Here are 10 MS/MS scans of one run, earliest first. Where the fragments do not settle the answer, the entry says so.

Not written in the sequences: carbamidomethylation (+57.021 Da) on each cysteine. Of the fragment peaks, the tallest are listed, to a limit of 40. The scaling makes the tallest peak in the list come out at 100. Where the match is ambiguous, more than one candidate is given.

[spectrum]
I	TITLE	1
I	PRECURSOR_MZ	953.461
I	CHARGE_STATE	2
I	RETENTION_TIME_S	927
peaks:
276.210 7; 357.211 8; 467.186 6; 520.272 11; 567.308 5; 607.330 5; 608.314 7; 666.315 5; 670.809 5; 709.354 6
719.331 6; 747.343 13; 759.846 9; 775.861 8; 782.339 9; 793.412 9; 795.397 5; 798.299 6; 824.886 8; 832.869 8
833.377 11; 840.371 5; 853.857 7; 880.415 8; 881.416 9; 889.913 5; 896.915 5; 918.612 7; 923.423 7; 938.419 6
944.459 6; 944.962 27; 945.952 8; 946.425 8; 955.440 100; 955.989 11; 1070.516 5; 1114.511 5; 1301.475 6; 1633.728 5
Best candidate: IKDYSTQNYPEYEKK
Match probability: 99%
PTMs: none; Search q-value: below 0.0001
Peak annotations: y4 567.31 | y6 +PE 793.41 | y8 +NY 1070.52 | y13^2 832.87 | y14^2 +K 896.92 | b3 +IKD 357.21 | b4 +Y 520.27 | b14^2 880.42 | parent-H2O^2 944.46 | parent-NH3^2 944.96 | y13^2 13C 833.38

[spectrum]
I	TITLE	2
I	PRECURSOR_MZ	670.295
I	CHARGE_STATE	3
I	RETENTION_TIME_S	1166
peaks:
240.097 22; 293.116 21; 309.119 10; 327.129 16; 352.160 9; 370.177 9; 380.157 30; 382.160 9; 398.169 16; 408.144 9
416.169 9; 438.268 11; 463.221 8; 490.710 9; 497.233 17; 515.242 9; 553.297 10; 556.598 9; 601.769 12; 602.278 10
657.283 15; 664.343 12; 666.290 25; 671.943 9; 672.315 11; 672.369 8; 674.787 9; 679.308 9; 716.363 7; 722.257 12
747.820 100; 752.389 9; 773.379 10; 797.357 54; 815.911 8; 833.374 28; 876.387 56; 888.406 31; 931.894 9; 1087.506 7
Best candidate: EQSAVYEDAQDGYDYKK
Match probability: 99%
PTMs: none; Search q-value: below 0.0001
Peak annotations: y3 +YKK 438.27 | y4 +D 553.30 | y5 +Y 716.36 | y6 +G 773.38 | y7 +D 888.41 | y9 +AQ 1087.51 | y10^2 +D 601.77 | y11^2 +E 666.29 | y12^2 +Y 747.82 | y13^2 +V 797.36 | y15^2 +SA 876.39 | b5 515.24 | b16^2 931.89 | y11-H2O^2 657.28 | b2-H2O 240.10 | b3-H2O 327.13 | b4-H2O 398.17 | b5-H2O 497.23 | internal-AVYE 463.22

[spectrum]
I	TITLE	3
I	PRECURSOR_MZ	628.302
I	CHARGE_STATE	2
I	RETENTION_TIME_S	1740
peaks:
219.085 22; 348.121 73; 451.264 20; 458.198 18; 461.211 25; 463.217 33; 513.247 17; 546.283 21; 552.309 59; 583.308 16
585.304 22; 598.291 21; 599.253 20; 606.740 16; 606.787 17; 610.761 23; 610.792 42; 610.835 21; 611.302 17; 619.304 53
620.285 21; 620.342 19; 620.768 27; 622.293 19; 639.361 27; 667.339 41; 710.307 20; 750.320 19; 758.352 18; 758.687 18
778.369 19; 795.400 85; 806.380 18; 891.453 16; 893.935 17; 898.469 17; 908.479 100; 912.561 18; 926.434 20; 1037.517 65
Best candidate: SMELQDTYLR
Match probability: 99%
PTMs: none; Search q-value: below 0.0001
Peak annotations: y3 +YLR 451.26 | y4 +T 552.31 | y5 +D 667.34 | y6 +Q 795.40 | y7 +L 908.48 | y8 +E 1037.52 | b3 +SME 348.12 | b4 +L 461.21 | y6-NH3 778.37 | y7-NH3 891.45 | parent-H2O^2 619.30

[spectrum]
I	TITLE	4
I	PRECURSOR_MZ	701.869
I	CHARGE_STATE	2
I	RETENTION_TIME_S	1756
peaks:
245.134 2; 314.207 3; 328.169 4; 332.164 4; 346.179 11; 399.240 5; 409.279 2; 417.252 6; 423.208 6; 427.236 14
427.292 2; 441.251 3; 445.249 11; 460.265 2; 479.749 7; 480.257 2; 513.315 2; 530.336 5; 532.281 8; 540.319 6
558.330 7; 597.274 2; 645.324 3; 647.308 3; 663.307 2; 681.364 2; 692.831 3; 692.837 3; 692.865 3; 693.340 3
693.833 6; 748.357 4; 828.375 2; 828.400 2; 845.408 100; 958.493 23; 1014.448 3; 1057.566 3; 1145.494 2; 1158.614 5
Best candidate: LMTVLPTDTAANR
Match probability: 99%
PTMs: none; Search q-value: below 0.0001
Peak annotations: y5 532.28 | y6 +D 647.31 | y7 +T 748.36 | y8 +P 845.41 | y8^2 423.21 | y9 +L 958.49 | y9^2 479.75 | y10 +V 1057.57 | y11 +T 1158.61 | y12^2 +M 645.32 | b2 +LM 245.13 | b3 +T 346.18 | b4 +V 445.25 | b5 +L 558.33 | y8-NH3 828.38 | b3-H2O 328.17 | b4-H2O 427.24 | b5-H2O 540.32 | a4 417.25 | a5 530.34 | parent-H2O^2 692.87 | internal-TVL 314.21 | internal-MTV 332.16

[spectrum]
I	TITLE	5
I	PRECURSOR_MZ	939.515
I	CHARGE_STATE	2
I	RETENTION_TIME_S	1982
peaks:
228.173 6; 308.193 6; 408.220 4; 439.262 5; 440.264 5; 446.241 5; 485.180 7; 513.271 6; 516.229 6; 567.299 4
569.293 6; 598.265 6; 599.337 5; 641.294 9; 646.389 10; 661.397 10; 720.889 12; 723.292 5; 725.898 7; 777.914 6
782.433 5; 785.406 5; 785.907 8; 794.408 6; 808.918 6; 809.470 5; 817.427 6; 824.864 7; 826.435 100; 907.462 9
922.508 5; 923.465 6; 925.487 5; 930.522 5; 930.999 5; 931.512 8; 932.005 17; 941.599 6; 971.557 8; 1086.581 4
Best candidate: LPVLTHMDPLDKETLR
Match probability: 90%
PTMs: none; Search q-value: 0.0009
Peak annotations: y5 646.39 | y8 +PLD 971.56 | y9 +D 1086.58 | b6 661.40 | b8 +MD 907.46 | parent-H2O^2 930.52 | parent-NH3^2 931.00

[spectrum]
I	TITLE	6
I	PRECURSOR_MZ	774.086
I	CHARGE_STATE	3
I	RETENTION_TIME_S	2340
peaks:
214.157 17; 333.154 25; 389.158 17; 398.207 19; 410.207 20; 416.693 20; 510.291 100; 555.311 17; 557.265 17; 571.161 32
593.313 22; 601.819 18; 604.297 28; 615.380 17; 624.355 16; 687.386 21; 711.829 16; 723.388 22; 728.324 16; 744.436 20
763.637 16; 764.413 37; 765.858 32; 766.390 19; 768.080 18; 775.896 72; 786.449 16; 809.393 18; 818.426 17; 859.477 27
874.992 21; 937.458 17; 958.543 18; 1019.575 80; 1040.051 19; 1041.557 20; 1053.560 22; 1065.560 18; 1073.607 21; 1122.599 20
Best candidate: QINAFIVSQNSVPGIQLAHAGR
Match probability: 60%
Peak annotations: y6 624.36 | y10 1019.58 | y10^2 510.29 | y20^2 1040.05 | b6 687.39 | b7 +V 786.45 | b4-NH3 410.21 | b5-NH3 557.27 | a2 214.16 | parent-H2O^3 768.08 | internal-NAF 333.15

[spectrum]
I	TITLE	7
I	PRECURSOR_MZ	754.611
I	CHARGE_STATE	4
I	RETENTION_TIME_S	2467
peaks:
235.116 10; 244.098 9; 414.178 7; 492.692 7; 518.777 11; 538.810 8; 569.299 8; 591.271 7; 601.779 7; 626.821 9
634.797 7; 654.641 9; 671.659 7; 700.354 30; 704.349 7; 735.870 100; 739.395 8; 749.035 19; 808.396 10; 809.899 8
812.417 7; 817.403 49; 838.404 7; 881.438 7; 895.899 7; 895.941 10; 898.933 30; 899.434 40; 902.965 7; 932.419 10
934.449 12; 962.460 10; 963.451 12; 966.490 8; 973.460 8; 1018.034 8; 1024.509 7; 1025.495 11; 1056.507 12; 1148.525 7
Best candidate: YADQLINSGWAYYAFDTPEALDAHRK
Match probability: 90%
PTMs: none; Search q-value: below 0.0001; Source protein: Glutamate--tRNA ligase (gltX, A0ABY0LFA9)
Peak annotations: y9^2 518.78 | y10^2 +T 569.30 | y11^2 +D 626.82 | y12^2 +F 700.35 | y13^2 +A 735.87 | y14^2 +Y 817.40 | y15^2 +Y 898.93 | y16^2 +A 934.45 | b5 591.27 | b6 +I 704.35 | b9 +NSG 962.46 | b10 +W 1148.53 | y14-H2O^2 808.40 | y15^2 13C 899.43

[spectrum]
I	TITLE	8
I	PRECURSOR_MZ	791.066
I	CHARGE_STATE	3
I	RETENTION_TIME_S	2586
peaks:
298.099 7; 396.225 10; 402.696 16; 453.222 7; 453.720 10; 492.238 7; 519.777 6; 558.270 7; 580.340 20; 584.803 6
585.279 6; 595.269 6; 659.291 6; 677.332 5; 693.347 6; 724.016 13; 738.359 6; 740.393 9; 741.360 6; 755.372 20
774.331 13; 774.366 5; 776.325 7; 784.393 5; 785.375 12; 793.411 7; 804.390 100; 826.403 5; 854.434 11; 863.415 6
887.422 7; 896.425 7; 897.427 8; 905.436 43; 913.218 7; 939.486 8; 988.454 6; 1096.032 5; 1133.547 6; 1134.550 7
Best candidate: ALPANLPDFVEADITPLEM(+15.99)GNK
Match probability: 60%
Peak annotations: y7 804.39 | y7^2 402.70 | y8 +T 905.44 | y8^2 453.22 | y10 +DI 1133.55 | y16^2 896.43 | b6 580.34 | b9 +PDF 939.49 | y7-CH4SO 740.39 | y8-H2O 887.42 | y10-H2O^2 558.27 | internal-LPAN 396.23 | y10 13C 1134.55

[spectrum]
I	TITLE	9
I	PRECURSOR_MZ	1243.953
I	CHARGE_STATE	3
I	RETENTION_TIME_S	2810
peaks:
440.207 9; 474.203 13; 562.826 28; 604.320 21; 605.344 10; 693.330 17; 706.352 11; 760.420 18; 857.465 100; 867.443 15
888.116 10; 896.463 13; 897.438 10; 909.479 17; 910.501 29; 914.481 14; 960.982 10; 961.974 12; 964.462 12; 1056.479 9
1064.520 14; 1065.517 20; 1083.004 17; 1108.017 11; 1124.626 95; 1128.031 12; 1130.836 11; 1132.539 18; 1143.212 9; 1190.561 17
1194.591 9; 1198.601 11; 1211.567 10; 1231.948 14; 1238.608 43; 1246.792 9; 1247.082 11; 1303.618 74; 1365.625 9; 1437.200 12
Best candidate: FEVERPEQVIDFLGMMGDAVDNIPGLPGVGEVTAK
Match probability: 90%
PTMs: none; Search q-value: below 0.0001; Source protein: DNA polymerase I (polA, A0AAC9CZX7)
Peak annotations: y6 604.32 | y8 +GV 760.42 | y9 +P 857.47 | y12 +PGL 1124.63 | y12^2 562.83 | y22^2 1064.52 | y24^2 +FL 1194.59 | b19^2 1083.00 | b20^2 +V 1132.54 | b22^2 +DN 1247.08 | b23^2 +I 1303.62 | b26^2 +PGL 1437.20 | y18-H2O^2 867.44 | y19-NH3^2 896.46 | y20-NH3^2 961.97

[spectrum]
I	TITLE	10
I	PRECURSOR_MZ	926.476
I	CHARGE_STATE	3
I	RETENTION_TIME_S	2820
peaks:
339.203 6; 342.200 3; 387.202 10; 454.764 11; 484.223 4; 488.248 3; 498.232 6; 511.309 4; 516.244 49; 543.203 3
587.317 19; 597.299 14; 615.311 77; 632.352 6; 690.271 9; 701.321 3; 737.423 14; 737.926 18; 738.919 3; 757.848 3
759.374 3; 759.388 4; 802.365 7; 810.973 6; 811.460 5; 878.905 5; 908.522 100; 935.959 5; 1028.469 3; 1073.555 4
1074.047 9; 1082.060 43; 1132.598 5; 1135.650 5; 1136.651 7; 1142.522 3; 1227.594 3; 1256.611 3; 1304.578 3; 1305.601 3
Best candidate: SWLEVPENSDFPIQNIPFGVFLTK
Match probability: 90%
PTMs: none; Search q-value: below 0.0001
Peak annotations: y7 811.46 | y8 +P 908.52 | y8^2 454.76 | y9^2 +I 511.31 | y10 +N 1135.65 | y11^2 +Q 632.35 | y13^2 +PI 737.42 | y19^2 1082.06 | b3 +SWL 387.20 | b4 +E 516.24 | b5 +V 615.31 | b11 1304.58 | y19-NH3^2 1073.56 | b4-H2O 498.23 | b5-H2O 597.30 | a4 488.25 | a5 587.32 | internal-PIQ 339.20 | internal-LEV 342.20 | internal-PENSD 543.20 | internal-PENSDF 690.27 | y13^2 13C 737.93 | y19-NH3^2 13C 1074.05 | y10 13C 1136.65

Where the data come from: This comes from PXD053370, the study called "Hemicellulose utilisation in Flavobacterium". The sample was taken from Flavobacterium sp. F52. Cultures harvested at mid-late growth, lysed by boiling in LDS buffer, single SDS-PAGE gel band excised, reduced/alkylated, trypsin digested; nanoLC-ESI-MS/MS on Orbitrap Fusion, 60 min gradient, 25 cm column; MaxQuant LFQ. Recorded for this sample: strain: DSM2064 (UW101); material: whole cells; medium: minimal A medium with xyloglucan. Cleaved with trypsin. Spectra from Orbitrap Fusion.